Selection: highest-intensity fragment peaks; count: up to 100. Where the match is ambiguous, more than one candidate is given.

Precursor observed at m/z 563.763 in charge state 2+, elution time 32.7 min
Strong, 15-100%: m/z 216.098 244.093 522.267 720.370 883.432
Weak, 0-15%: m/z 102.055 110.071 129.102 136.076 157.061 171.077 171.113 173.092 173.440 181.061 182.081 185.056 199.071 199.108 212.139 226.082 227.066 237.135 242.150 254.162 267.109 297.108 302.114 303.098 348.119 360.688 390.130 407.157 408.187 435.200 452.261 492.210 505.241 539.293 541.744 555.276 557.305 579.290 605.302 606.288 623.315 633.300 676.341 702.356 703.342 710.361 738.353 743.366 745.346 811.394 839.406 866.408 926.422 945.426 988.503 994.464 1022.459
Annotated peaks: 182.081: y1 +Y | 522.267: y4 +PRS | 623.315: y5 +T | 720.370: y6 +P | 360.688: y6²⁺ | 883.432: y7 +Y | 244.093: b2 +NE | 407.157: b3 +Y | 408.187: y3-NH3 | 505.241: y4-NH3 | 605.302: y5-H2O | 606.288: y5-NH3 | 702.356: y6-H2O | 703.342: y6-NH3 | 866.408: y7-NH3 | 994.464: y8-H2O | 226.082: b2-H2O | 227.066: b2-NH3 | 390.130: b3-NH3 | 216.098: a2 | 171.113: PT-CO internal | 199.108: PT internal | 254.162: PR internal | 452.261: PTPR internal | 539.293: PTPRS internal | 102.055: E immonium | 136.076: Y immonium
Top candidate: NEYPTPRSY (confident)
Intensity explained: 75%; Bond coverage: 5 of 8; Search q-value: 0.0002; From protein: Uncharacterized protein C2orf74 (C2orf74, A8MZ97); Residues: 171-179; Organism: Homo sapiens; Observed mass: 1125.511 Da; Order not fixed by the main ion series: N1-E2, P6-S8

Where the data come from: The sample comes from Homo sapiens. Cryomilled cells lysed in IGEPAL buffer; HLA-I complexes captured with W6/32 antibody, eluted with 10% acetic acid, RP-HPLC fractionated into 48 fractions concatenated to 10; nanoLC C18 Orbitrap Fusion DDA, HCD, no enzyme. A protease was not used on the sample before the peptides were measured. Source instrument: Orbitrap Fusion.